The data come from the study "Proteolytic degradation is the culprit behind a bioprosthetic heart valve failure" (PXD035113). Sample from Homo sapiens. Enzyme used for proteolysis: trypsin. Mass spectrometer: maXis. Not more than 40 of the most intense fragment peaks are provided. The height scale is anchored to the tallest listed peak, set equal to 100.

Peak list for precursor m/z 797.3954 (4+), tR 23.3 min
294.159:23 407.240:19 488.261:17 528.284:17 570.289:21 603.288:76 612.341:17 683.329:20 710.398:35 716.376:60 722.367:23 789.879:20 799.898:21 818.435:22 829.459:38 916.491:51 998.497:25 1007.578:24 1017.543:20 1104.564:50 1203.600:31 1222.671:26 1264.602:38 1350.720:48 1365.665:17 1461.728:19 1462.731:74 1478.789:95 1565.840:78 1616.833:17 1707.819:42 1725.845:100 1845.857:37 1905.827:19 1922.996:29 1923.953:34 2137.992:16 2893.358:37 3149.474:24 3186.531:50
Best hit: GHVLFRPTVSQQQSC[+57.0215]PTC[+57.0215]STSLLNGHFK, highly likely
PTMs: carbamidomethylation on C15 and carbamidomethylation on C18 | Elemental formula: C137H216N42O42S2 | Theoretical neutral mass: 3185.5499 Da | Intensity explained: 39% | Cleavages seen: 11 of 27 | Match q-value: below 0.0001 | Order not fixed by the main ion series: G1-V3, F5-V9, S10-Q11, P16-T17, C18-N24, G25-H26, F27-K28
Fragment matches: b3 = 294.159; b4 = 407.240; y4 = 488.261; b9 = 1007.578; b11 = 1222.671; b12 = 1350.720; y13 = 1461.728; b13 = 1478.789; b14 = 1565.840; b15-18 = 1707.819; b15 = 1725.845; b17 = 1923.953; b26 = 2893.358